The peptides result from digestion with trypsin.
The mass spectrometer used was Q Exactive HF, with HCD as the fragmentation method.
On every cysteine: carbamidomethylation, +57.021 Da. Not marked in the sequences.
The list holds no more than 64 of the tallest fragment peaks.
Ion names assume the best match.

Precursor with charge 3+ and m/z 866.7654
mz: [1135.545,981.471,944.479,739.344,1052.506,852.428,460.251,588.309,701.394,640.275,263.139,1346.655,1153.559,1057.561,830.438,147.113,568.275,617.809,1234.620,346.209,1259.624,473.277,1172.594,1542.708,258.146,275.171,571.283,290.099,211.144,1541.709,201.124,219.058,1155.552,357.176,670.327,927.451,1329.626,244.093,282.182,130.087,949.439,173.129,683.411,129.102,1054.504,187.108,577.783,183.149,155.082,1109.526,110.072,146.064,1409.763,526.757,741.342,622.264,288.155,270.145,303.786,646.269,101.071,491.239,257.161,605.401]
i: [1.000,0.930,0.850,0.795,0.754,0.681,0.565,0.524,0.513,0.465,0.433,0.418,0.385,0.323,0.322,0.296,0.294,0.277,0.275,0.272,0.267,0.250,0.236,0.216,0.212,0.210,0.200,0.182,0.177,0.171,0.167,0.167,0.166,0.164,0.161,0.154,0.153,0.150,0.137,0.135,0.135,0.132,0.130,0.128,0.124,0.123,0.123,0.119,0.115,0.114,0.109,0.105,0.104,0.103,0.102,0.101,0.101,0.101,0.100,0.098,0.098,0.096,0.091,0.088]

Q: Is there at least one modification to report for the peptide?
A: Yes. The peptide carries the following: acetylation on the N-terminus.

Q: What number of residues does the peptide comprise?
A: 23 residues.

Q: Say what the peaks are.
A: 147.113 (y1+), 275.171 (y2+), 346.209 (y3+), 460.251 (y4+), 588.309 (y5+), 701.394 (y6+), 830.438 (y7+), 944.479 (y8+), 1057.561 (y9+), 1172.594 (y10+), 1259.624 (y11+), 1346.655 (y12+), 640.275 (b5+), 739.344 (b6+), 852.428 (b7+), 981.471 (b8+), 491.239 (b8++), 1052.506 (b9+), 526.757 (b9++), 1153.559 (b10+), 670.327 (b12++), 1541.709 (b14+), 949.439 (b17++), 129.102 (y1-H2O+), 130.087 (y1-NH3+), 257.161 (y2-H2O+), 258.146 (y2-NH3+), 571.283 (y5-NH3+), 927.451 (y8-NH3+), 1329.626 (y12-NH3+), 622.264 (b5-H2O+), 1135.545 (b10-H2O+), 568.275 (b10-H2O++), 1234.620 (b11-H2O+), 617.809 (b11-H2O++), 146.064 (a1+), 173.129 (TV-CO internal), 187.108 (VS internal), 201.124 (TV internal), 244.093 (NE internal), 270.145 (TVS-H2O internal), 288.155 (TVS internal), 290.099 (SSD internal), 357.176 (LNE internal), 101.071 (immonium Q), 110.072 (immonium H), 1542.708 (b14+ M+1)

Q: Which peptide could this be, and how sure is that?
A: [+42.0106]-MDLTHVLEATVSSDLNELQNAQK
Probability correct: 99%
Not ruled out: none